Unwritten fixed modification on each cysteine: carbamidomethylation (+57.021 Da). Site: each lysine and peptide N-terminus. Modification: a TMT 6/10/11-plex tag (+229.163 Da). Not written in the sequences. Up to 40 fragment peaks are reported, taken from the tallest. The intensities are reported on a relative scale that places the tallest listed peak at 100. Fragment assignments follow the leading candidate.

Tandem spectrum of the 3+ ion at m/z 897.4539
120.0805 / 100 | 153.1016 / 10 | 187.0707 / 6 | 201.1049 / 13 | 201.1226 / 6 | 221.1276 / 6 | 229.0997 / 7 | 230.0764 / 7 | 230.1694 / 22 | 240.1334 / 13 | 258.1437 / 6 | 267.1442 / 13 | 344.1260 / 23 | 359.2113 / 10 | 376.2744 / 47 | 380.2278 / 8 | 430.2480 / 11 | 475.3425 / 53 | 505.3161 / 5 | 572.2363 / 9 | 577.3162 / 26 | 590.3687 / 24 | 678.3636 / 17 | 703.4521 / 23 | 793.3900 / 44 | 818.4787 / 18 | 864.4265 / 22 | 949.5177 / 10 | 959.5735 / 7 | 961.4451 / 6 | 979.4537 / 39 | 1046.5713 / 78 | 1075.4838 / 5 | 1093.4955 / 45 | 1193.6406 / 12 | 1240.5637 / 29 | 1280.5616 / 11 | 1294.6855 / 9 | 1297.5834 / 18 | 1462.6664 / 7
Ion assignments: 376.2744 = y1 +K, 475.3425 = y2 +V, 590.3687 = y3 +D, 703.4521 = y4 +L, 818.4787 = y5 +D, 949.5177 = y6 +M, 1046.5713 = y7 +P, 1193.6406 = y8 +F, 1294.6855 = y9 +T, 359.2113 = b1 +E, 430.2480 = b2 +A, 577.3162 = b3 +F, 678.3636 = b4 +T, 793.3900 = b5 +D, 864.4265 = b6 +A, 979.4537 = b7 +D, 1093.4955 = b8 +N, 1240.5637 = b9 +F, 1297.5834 = b10 +G, 961.4451 = b7-H2O, 1075.4838 = b8-H2O, 1280.5616 = b10-NH3, 187.0707 = DA internal, 201.1049 = PM-CO internal, 201.1226 = VT internal, 229.0997 = PM internal, 230.0764 = DN internal, 240.1334 = GVT-H2O internal, 258.1437 = GVT internal, 344.1260 = PMD internal, 572.2363 = PMDLD internal, 120.0805 = Imm-F, 230.1694 = whole tag
Proposed peptide: EAFTDADNFGVTFPMDLDVK
Probability correct: 0.99
Modifications: only the fixed ones | Chemical formula: C116[13C]8H186N24[15N]2O38S | Precursor mass error: +1.8 ppm | Intensity explained: 93% | Bond coverage: 19 of 19 | From protein: Rho termination factor-like N-terminal domain-containing protein (NEMVEDRAFT_v1g232141, A7RR56) | Position in protein: 257-276 | Measured neutral mass: 2689.340 Da | Stretches of unproven order: none

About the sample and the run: The sample was taken from Nematostella vectensis. The sample: material: decellularized mesoglea (extracellular matrix). Proteolytic enzyme: trypsin. Acquisition instrument: Q Exactive.